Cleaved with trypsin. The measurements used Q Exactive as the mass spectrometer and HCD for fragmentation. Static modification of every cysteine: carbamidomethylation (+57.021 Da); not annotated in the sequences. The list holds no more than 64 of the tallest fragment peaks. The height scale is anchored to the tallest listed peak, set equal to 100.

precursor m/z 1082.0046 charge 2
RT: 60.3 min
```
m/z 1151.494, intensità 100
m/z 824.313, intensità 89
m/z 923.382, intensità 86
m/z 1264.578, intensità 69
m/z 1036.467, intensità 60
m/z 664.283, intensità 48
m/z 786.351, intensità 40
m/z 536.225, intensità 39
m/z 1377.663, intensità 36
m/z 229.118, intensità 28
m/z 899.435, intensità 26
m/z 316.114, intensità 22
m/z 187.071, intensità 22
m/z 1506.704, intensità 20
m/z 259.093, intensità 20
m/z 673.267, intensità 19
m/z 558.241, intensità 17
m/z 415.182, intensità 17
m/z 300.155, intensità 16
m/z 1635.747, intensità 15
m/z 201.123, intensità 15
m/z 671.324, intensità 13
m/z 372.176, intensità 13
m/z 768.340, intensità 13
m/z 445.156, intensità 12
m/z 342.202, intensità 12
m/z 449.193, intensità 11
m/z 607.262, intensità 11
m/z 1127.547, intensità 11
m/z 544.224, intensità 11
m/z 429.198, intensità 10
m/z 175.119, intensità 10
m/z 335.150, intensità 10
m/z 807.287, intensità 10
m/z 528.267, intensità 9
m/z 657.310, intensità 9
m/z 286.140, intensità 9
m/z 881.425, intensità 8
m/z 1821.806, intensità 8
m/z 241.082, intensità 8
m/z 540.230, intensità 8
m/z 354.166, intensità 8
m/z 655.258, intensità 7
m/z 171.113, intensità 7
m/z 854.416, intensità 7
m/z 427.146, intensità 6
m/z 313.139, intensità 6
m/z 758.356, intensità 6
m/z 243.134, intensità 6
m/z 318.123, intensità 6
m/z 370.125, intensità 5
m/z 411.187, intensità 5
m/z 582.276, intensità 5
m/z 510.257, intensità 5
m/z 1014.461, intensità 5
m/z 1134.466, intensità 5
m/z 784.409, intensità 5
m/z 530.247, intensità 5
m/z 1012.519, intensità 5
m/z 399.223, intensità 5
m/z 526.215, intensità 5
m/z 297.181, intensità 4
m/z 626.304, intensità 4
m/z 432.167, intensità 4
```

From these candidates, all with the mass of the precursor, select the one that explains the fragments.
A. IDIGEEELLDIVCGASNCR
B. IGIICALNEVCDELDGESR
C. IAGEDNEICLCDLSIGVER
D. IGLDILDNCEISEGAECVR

Best fit: A
How many b and y ions match? 24 for A, 3 for B, 1 for C and 3 for D.

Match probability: 99%
Matched peaks:
171.113 internal IG
175.119 y_1
187.071 internal GE
201.123 a_2
229.118 b_2
241.082 internal EE-H2O
243.134 internal EL
259.093 internal EE
286.140 internal DIG
300.155 internal IGE
316.114 internal GEE
318.123 y_2-NH3
335.150 y_2
342.202 b_3
354.166 internal EEL-H2O
372.176 internal EEL
399.223 b_4
415.182 internal DIGE
429.198 internal IGEE
432.167 y_3-NH3
445.156 internal GEEE
449.193 y_3
510.257 b_5-H2O
528.267 b_5
536.225 y_4
607.262 y_5
657.310 b_6
664.283 y_6
758.356 a_7
768.340 b_7-H2O
786.351 b_7
807.287 y_7-NH3
824.313 y_7
881.425 b_8-H2O
899.435 b_8
923.382 y_8
1012.519 b_9
1036.467 y_9
1127.547 b_10
1134.466 y_10-NH3
1151.494 y_10
1264.578 y_11
1377.663 y_12
1506.704 y_13
1635.747 y_14
1821.806 y_16